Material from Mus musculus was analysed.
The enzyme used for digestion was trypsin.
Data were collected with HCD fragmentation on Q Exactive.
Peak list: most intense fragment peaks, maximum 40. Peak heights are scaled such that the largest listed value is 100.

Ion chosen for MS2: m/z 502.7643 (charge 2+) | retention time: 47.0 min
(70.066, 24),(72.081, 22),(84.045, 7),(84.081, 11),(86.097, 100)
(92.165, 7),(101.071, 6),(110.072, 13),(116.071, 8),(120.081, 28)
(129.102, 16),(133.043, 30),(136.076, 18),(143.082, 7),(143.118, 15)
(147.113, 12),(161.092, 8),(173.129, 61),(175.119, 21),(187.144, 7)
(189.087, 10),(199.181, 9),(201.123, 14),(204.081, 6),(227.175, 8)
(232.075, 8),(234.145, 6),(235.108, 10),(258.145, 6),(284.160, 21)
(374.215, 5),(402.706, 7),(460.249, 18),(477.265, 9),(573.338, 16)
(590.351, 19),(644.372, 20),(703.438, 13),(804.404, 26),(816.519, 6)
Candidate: SLC(+57.02)ALGIDR (99%)
Molecular formula: C41H73N13O14S
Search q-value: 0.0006
Protein: G-protein coupled receptor 37-like 1 (Gpr37l1, Q99JG2)
Location: 220-228
Taxon: Mus musculus
Cleavage: one end was not made by the enzyme
Order taken from the database: S1-L2, G6-D8
Ions assigned:
Imm-L/I: 86.10
Imm-C(cam): 133.04
a2: 173.13
y1: 175.12
b2: 201.12
int. C(+57.02)A-CO: 204.08
int. C(+57.02)A: 232.08
y7^2+: 402.71
y4: 460.25
y5: 573.34
y6: 644.37
y7: 804.40